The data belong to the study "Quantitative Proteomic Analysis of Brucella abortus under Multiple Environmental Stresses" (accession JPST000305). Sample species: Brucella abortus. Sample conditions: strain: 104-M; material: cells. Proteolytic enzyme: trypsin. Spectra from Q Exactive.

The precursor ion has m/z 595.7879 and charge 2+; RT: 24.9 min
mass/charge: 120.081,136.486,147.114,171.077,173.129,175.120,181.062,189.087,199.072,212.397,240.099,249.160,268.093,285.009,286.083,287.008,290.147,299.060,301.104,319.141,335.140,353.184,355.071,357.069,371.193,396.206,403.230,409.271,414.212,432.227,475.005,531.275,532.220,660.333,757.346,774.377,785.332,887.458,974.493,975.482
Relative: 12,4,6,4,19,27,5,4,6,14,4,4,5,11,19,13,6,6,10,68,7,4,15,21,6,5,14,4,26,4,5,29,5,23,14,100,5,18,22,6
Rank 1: ESSINEQIDR, 99%
Modified residues: none | Theoretical neutral mass: 1189.5575 Da | Precursor mass error: +3.1 ppm | Explained intensity: 42% | Bonds covered: 7 of 9 | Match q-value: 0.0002 | Species: Brucella abortus | Observed mass: 1189.561 Da | Residues the ladder does not order: E1-S2, E6-Q7
Annotated peaks: y1 175.120; a2 189.087; b2-H2O 199.072; y2 290.147; internal-EQI-H2O 353.184; internal-EQI 371.193; y3 403.230; y5 660.333; y6-NH3 757.346; y6 774.377; y7 887.458; y8 974.493